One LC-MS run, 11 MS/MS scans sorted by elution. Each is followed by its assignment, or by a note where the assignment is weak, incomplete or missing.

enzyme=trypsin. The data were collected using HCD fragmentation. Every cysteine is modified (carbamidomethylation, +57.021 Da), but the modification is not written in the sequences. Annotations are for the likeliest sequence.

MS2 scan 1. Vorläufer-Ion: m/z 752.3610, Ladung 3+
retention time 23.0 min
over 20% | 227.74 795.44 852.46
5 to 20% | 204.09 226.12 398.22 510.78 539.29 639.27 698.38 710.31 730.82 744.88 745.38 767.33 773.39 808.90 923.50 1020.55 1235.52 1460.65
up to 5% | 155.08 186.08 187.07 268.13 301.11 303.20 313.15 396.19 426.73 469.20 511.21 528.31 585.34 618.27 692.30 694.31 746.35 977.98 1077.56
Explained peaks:
- 303.20: y3 +GVK
- 528.31: y5 +PQ
- 585.34: y6 +G
- 698.38: y7 +P(+15.99)
- 795.44: y8 +P
- 398.22: y8++
- 852.46: y9 +G
- 426.73: y9++
- 923.50: y10 +A
- 1020.55: y11 +P
- 510.78: y11++
- 1077.56: y12 +G
- 539.29: y12++
- 744.88: y17++
- 773.39: y18++ +G
- 808.90: y19++ +A
- 977.98: y23++
- 187.07: b2 +GE
- 301.11: b4 +GG
- 511.21: b6 +PP(+15.99)
- 639.27: b8 +GA
- 710.31: b9 +A
- 767.33: b10 +G
- 1235.52: b16
- 1460.65: b19 +PAG
- 692.30: b9-H2O
- 746.35: precursor-H2O+++
- 155.08: int(GP)
- 226.12: int(PQ)
- 268.13: int(GPP(+15.99))
- 313.15: int(P(+15.99)GAA)
- 396.19: int(P(+15.99)GPQ)
- 469.20: int(PP(+15.99)GGSG)
- 745.38: y17++ M+1
Candidates:
1) GEGGPP(+15.99)GAAGPP(+15.99)GGSGPAGPP(+15.99)GPQGVK (65%)
2) other (35%)

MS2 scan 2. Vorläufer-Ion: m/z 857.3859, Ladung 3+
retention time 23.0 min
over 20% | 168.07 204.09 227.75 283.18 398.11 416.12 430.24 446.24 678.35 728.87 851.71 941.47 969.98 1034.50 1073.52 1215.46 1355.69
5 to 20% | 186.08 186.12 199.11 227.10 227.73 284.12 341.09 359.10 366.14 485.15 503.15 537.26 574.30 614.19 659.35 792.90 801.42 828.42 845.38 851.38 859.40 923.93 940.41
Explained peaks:
- 430.24: y4
- 659.35: y6 +TQ
- 1073.52: y10
- 537.26: y10++
- 1355.69: y13 +PGK
- 678.35: y13++
- 728.87: y14++ +T
- 792.90: y15++ +Q
- 828.42: y16++ +A
- 941.47: y18++ +PE
- 969.98: y19++ +G
- 1034.50: y20++ +E
- 359.10: b3 +CN(-17.03)T
- 416.12: b4 +G
- 503.15: b5 +S
- 1215.46: b12
- 341.09: b3-H2O
- 398.11: b4-H2O
- 485.15: b5-H2O
- 614.19: b6-H2O
- 851.38: precursor-H2O+++
- 851.71: precursor-NH3+++
- 186.12: int(GK)
- 199.11: int(TP)
- 227.10: int(PE)
- 283.18: int(PGK)
- 284.12: int(EGP)
Candidates:
1) CN(-17.03)TGSEGPEAQTPGKPSTETQPGTR (75%)
2) other (25%)

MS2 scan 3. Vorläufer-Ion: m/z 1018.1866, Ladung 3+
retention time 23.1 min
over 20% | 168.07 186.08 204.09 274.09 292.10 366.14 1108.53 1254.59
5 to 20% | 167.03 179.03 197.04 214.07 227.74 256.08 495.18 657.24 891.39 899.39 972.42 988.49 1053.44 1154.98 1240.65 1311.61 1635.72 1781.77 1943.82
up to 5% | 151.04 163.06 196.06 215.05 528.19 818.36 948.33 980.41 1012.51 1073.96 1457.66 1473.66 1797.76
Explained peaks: none made
Candidates: no peptide assigned

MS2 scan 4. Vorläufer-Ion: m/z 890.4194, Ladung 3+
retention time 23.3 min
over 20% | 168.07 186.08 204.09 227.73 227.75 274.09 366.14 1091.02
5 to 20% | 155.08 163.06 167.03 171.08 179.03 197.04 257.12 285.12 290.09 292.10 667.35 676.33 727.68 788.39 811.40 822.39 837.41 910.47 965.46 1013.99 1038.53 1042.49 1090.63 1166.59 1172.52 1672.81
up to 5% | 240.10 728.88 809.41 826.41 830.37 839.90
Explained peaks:
- 667.35: y7
- 811.40: y9 +GS
- 910.47: y10 +V
- 1038.53: y12 +GA
- 1166.59: y13 +Q
- 1672.81: y19
- 965.46: y22++ +P(+15.99)GS
- 1013.99: y23++ +P
- 1042.49: y24++ +G
- 1091.02: y25++ +P
- 822.39: y28+++ +P(+15.99)GN
Candidates:
1) GFP(+15.99)GNPGPP(+15.99)GSP(+15.99)GAAGHQGAVGSP(+15.99)GPAGPR (30%)
2) other (70%)

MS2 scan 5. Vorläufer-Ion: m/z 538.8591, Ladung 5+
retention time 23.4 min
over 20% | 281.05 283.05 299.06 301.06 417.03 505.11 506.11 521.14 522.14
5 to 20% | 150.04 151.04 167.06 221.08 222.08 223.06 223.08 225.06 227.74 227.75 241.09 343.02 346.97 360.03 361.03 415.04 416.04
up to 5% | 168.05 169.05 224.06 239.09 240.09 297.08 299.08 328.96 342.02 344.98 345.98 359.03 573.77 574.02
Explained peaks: none made
Candidates: no confident match

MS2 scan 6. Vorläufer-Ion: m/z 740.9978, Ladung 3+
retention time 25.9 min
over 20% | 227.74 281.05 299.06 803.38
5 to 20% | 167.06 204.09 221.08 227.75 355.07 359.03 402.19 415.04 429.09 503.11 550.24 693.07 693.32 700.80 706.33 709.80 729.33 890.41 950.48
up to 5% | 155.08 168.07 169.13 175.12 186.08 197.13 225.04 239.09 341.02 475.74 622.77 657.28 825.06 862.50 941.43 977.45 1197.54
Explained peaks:
- 175.12: y1 +R
- 550.24: y5
- 706.33: y7 +GV
- 803.38: y8 +P
- 402.19: y8++
- 890.41: y9 +S
- 977.45: y10 +S
- 941.43: b10
- 622.77: b13++ +TDS
- 709.80: b15++ +SS
- 657.28: b14-H2O++
- 700.80: b15-H2O++
Candidates:
1) SDSHGLGSSLTDSSSPGVGASCR (90%)
Monoisotopic mass: 2219.9713 Da | Intensity explained: 19%

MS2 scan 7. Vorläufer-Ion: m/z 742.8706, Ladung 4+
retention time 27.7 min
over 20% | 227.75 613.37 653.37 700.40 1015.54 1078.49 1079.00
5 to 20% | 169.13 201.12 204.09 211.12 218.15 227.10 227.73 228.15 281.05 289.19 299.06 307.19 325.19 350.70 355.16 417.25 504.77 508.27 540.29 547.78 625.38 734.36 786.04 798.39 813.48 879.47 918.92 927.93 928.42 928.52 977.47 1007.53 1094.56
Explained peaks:
- 218.15: y2 +AK
- 289.19: y3 +A
- 417.25: y4 +Q
- 613.37: y6 +PV
- 307.19: y6++
- 700.40: y7 +S
- 350.70: y7++
- 813.48: y8 +I
- 1015.54: y10 +SD
- 508.27: y10++
- 228.15: b2 +AR
- 540.29: b5 +PSQ
- 653.37: b6 +L
- 879.47: b8 +PE
- 1007.53: b9 +Q
- 1094.56: b10 +S
- 547.78: b10++
- 734.36: b14++
- 798.39: b15++ +Q
- 927.93: b18++ +N(+0.98)GS
- 977.47: b19++ +V
- 1078.49: b21++ +SD
- 201.12: y2-NH3
- 211.12: b2-NH3
- 918.92: b18-H2O++
- 625.38: a6
- 227.10: int(PE)
- 325.19: int(PVQ)
- 355.16: int(PEQ)
- 1079.00: b21++ M+1
Candidates:
1) ARPSQLPEQSSSAQQN(+0.98)GSVSDISPVQAAK (95%)
Monoisotopic mass: 2967.4534 Da | Intensity explained: 71%

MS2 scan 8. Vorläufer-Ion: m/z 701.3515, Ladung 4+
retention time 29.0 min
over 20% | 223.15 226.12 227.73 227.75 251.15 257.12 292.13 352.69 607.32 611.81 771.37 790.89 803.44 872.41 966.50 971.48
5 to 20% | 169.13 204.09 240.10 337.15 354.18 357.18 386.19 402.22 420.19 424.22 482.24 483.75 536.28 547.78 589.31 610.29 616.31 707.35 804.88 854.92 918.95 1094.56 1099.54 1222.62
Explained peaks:
- 424.22: y4
- 771.37: y7 +PSY
- 386.19: y7++
- 872.41: y8 +T
- 971.48: y9 +V
- 1099.54: y10 +Q
- 790.89: y14++
- 854.92: y15++ +Q
- 918.95: y16++ +Q
- 251.15: b2 +HI
- 536.28: b5 +PTS
- 607.32: b6 +A
- 352.69: b7++ +P
- 803.44: b8 +V
- 402.22: b8++
- 966.50: b9 +Y
- 483.75: b9++
- 1094.56: b10 +Q
- 547.78: b10++
- 1222.62: b11 +Q
- 611.81: b11++
- 589.31: b6-H2O
- 223.15: a2
- 226.12: int(QP)
- 257.12: int(QQ)
- 292.13: int(YQ)
- 354.18: int(QQP)
- 357.18: int(PTSA)
- 420.19: int(YQQ)
- 482.24: int(QQPQ)
- 610.29: int(PQQQQ)
- 616.31: int(PVYQQ)
Candidates:
1) HIPTSAPVYQQPQQQQVTPSYGGYK (99%)
Monoisotopic mass: 2801.3773 Da | Intensity explained: 81%

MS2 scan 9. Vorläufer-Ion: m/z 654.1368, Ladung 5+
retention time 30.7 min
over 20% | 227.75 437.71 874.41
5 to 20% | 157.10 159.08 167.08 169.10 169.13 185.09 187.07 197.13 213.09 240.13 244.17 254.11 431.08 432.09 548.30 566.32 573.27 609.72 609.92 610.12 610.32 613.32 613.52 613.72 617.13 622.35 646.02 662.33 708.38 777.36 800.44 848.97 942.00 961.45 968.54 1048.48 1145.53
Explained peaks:
- 244.17: y2 +PK
- 662.33: y6
- 777.36: y7 +D
- 874.41: y8 +P
- 437.71: y8++
- 961.45: y9 +S
- 1048.48: y10 +S
- 1145.53: y11 +P
- 573.27: y11++
- 187.07: b2 +AD
- 942.00: b18++
- 159.08: a2
- 240.13: int(PAA)
Candidates:
1) ADPVLLN(+0.98)NHSNLKPAPTVPAAPSSPDTTSEPK (30%)
2) ADPVLLNN(+0.98)HSNLKPAPTVPAAPSSPDTTSEPK (30%)
3) ADPVLLNNHSN(+0.98)LKPAPTVPAAPSSPDTTSEPK (25%)
4) other (15%)

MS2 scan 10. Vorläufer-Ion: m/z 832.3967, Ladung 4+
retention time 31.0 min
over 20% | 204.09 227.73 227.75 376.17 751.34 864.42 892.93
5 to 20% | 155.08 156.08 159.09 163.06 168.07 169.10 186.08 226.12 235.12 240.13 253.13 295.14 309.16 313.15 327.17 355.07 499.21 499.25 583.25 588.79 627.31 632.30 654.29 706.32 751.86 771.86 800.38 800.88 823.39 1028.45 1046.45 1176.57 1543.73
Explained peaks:
- 156.08: y1 +H
- 253.13: y2 +P
- 583.25: y5 +DQS
- 654.29: y6 +A
- 751.34: y7 +P
- 376.17: y7++
- 864.42: y8 +L
- 1176.57: y11 +PSQ
- 588.79: y11++
- 632.30: y12++ +S
- 751.86: y15++ +PAA
- 892.93: y18++ +GPQ
- 499.25: b6
- 627.31: b7 +Q
- 1046.45: b11
- 235.12: y2-H2O
- 1028.45: b11-H2O
- 155.08: int(PG)
- 169.10: int(PA)
- 226.12: int(PQ)
- 240.13: int(PAA)
- 295.14: int(PSQ-H2O)
- 313.15: int(PSQ)
- 327.17: int(PAAS)
- 499.21: int(PADQS)
Candidates:
1) GSPGSIQGTTCPGTQLGPQPAASPSQLPADQSPH (90%)
Monoisotopic mass: 3325.5633 Da | Intensity explained: 58%

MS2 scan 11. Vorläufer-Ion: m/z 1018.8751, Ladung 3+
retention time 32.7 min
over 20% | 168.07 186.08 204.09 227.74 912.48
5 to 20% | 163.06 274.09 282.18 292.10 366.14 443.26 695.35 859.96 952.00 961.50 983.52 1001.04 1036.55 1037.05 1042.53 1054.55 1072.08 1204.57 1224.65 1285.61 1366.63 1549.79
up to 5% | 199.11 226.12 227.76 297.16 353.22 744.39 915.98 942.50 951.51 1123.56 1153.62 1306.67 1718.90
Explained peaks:
- 443.26: y4
- 744.39: y7 +TEA
- 912.48: y9 +PA
- 983.52: y10 +A
- 1054.55: y11 +A
- 1153.62: y12 +V
- 1224.65: y13 +A
- 1549.79: b17
- 915.98: b20++ +PLA
- 951.51: b21++ +A
- 1001.04: b22++ +V
- 1036.55: b23++ +A
- 1072.08: b24++ +A
- 1306.67: b29++
- 199.11: b4-NH3++
- 942.50: b21-H2O++
- 226.12: int(PAG)
- 282.18: int(PLA)
- 297.16: int(APQ)
- 353.22: int(PLAA)
- 952.00: b21++ M+1
- 1037.05: b23++ M+1
Candidates:
1) TSKPSPTPTPTPAGAASPLAAVAAPATEAPQAK (90%)
Monoisotopic mass: 3053.6033 Da | Intensity explained: 34%